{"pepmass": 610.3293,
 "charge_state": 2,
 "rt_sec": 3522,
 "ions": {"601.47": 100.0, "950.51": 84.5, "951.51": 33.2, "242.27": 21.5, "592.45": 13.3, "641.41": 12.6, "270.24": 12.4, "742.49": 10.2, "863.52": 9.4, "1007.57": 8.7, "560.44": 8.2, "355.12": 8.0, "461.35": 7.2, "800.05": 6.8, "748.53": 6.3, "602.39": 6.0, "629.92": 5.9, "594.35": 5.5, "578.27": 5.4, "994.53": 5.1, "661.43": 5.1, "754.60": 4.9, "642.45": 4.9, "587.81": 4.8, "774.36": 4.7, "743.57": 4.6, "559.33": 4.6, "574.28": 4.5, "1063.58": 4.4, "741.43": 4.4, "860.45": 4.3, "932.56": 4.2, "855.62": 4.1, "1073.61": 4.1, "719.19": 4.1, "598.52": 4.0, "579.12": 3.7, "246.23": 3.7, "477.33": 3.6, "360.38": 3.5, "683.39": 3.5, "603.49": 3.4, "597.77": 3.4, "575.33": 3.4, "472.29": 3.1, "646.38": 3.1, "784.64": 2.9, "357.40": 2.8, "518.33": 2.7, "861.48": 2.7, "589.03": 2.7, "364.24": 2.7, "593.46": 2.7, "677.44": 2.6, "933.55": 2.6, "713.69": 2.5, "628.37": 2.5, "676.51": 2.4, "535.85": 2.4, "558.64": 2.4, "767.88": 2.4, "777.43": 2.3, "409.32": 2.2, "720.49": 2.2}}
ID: (cam)-VLSDSSLTNVK
ID confidence: fair
Ions assigned: 246.23 is y2, 360.38 is y3, 461.35 is y4, 661.43 is y6, 748.53 is y7, 863.52 is y8, 950.51 is y9, 1063.58 is y10, 270.24 is b2, 357.40 is b3, 472.29 is b4, 559.33 is b5, 646.38 is b6, 860.45 is b8, 1073.61 is b10, 932.56 is y9-H2O, 628.37 is b6-H2O, 741.43 is b7-H2O, 242.27 is a2, 601.47 is precursor-H2O(2+), 861.48 is b8 iso1, 951.51 is y9 iso1

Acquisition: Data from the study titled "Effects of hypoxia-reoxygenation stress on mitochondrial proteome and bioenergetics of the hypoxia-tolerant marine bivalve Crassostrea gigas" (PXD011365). Species: Magallana gigas. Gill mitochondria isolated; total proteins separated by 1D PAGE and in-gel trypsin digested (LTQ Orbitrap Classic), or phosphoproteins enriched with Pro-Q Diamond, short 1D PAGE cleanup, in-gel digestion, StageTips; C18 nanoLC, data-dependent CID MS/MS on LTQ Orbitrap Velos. Experimental condition: material: gill mitochondria; extract: phosphoprotein-enriched mitochondrial proteins. Digestion: trypsin. MS/MS fragmentation: CID. The fragment scans are low resolution (about ±0.5 m/z).